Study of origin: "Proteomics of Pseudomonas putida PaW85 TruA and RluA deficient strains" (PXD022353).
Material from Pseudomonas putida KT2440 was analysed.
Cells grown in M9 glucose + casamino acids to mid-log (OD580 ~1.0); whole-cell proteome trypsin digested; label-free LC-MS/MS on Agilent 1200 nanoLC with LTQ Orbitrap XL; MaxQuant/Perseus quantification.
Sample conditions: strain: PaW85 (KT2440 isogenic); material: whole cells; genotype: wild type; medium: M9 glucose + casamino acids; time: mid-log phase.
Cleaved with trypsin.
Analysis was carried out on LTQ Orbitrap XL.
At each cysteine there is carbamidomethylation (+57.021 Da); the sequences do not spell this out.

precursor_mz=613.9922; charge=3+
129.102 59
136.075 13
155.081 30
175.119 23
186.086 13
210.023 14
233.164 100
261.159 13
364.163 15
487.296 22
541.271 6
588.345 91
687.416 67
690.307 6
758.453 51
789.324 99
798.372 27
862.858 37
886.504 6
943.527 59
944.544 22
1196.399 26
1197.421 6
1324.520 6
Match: QAQGGVEQVGQAVTALQR, high
Modified residues: none; Formula: C76H130N26O27; Precursor mass error: -2.8 ppm; Explained intensity: 45%; Backbone bonds with an ion: 9 of 17; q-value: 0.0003; From protein: Methyl-accepting chemotaxis transducer (PP_3557, Q88H08); Position in protein: 624-641; Species: Pseudomonas putida
Peak assignments:
175.12  y1+
186.09  int. QG
487.30  y4+
541.27  b6+
588.35  y5+
687.42  y6+
758.45  y7+
798.37  b8+
886.50  y8+
943.53  y9+